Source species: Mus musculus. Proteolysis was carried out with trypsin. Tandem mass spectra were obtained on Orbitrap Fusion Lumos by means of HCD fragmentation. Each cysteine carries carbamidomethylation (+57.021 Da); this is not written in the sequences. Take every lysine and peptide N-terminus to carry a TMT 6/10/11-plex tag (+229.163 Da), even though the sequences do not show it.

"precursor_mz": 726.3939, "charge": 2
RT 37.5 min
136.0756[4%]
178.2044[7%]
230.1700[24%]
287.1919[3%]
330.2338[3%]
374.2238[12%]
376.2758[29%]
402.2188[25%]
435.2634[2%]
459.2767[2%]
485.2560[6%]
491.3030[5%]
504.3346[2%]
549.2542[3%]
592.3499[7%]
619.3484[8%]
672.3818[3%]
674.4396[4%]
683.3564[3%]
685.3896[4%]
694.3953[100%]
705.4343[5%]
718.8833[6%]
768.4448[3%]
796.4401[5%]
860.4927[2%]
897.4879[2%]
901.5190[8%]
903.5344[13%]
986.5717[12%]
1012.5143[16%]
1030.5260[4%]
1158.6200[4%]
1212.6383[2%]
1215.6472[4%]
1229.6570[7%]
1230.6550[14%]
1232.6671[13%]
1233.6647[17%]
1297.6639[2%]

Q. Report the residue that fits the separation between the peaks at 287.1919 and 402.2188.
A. The gap amounts to 115.0269; the matching residue is aspartate (D) at residue mass 115.0269.

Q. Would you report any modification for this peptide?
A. Yes, specifically oxidation on M3.

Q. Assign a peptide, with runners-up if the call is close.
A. GDM(ox)PTLTDK
Confidence: almost certain, 99%

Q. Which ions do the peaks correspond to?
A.
mz,ion
376.2758,y1
491.3030,y2
592.3499,y3
705.4343,y4
903.5344,y6
287.1919,b1
402.2188,b2
549.2542,b3
986.5717,y7-CH4SO
485.2560,b3-CH4SO
683.3564,b5-CH4SO
796.4401,b6-CH4SO
897.4879,b7-CH4SO
1012.5143,b8-CH4SO
374.2238,a2
694.3953,precursor-CH4SO++
230.1700,cleaved tag

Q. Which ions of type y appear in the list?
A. y1, y2, y3, y4 and y6.

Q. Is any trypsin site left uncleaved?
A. There are none.